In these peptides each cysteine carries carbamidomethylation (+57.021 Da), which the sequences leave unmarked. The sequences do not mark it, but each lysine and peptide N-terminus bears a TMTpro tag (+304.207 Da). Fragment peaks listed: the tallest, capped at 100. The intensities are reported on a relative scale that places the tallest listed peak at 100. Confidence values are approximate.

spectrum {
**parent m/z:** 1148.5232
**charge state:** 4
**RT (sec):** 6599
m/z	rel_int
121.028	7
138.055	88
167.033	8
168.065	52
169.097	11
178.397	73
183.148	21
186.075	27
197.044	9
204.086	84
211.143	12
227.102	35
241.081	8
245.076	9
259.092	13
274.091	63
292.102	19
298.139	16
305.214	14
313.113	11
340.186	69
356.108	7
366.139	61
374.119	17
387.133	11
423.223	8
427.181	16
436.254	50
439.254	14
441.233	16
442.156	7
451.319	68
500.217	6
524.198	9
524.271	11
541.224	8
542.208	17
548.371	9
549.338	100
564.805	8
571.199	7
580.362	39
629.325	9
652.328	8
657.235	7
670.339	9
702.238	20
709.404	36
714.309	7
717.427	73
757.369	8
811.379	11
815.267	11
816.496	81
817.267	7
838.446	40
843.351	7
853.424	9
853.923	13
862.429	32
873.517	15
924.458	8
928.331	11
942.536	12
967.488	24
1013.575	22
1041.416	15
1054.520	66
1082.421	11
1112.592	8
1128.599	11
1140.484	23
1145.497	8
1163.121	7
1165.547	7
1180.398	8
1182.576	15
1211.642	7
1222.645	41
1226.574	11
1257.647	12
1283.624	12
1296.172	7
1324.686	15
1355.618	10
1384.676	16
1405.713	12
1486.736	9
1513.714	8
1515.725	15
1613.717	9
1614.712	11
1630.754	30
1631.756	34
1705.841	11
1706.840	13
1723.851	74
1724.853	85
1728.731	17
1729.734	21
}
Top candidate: MLPAVGS[Phospho]ADEEEDPAEEDCPELVPIETTQSEEEEK, probability 99%
Modified residues: phosphorylation on S7 | Formula: C177[13C]14H303N40[15N]4O79PS2 | Calculated mass: 4590.0575 Da | Precursor mass error: +1.3 ppm | Explained intensity: 63% | Bond coverage: 20 of 34 | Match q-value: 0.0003 | Protein's organism: Homo sapiens | Observed mass: 4590.064 Da | Stretches of unproven order: P3-A4, S7-D9, P14-V23, P24-I25
Peak identities:
  169.097 int PA
  183.148 int LP-CO
  211.143 int LP
  227.102 int PE
  241.081 int EE-H2O
  245.076 int DE
  259.092 int EE
  298.139 int PAE
  305.214 intact tag
  340.186 int PEL
  356.108 int DEE-H2O
  374.119 int DEE
  387.133 int CPE
  427.181 int PAEE
  436.254 b1
  439.254 int PELV
  441.233 int PIET
  451.319 y1
  500.217 int CPEL
  542.208 int PAEED
  549.338 b2
  580.362 y2
  670.339 int PIETTQ
  702.238 int PAEEDC
  709.404 y3
  717.427 b4
  816.496 b5
  838.446 y4
  853.424 y12-H2O 2+
  853.923 y12-NH3 2+
  862.429 y12 2+
  873.517 b6
  942.536 b7-H3PO4
  967.488 y5
  1013.575 b8-H3PO4
  1054.520 y6
  1128.599 b9-H3PO4
  1165.547 y7-NH3
  1182.576 y7
  1226.574 b9
  1257.647 b10-H3PO4
  1283.624 y8
  1355.618 b10
  1384.676 y9
  1513.714 y10
  1515.725 b12-H3PO4
  1613.717 b12
  1614.712 b12 isotope
  1630.754 b13-H3PO4
  1631.756 b13-H3PO4 isotope
  1705.841 y12-H2O
  1706.840 y12-NH3
  1723.851 y12
  1724.853 y12 isotope
  1728.731 b13
  1729.734 b13 isotope

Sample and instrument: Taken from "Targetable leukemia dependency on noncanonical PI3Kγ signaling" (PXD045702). Sample species: Homo sapiens. Sample conditions: extract: phosphopeptide enrichment (Fe-NTA). Proteins were digested with trypsin. The peptide ions were fragmented by HCD; the mass spectrometer was Orbitrap Fusion Lumos.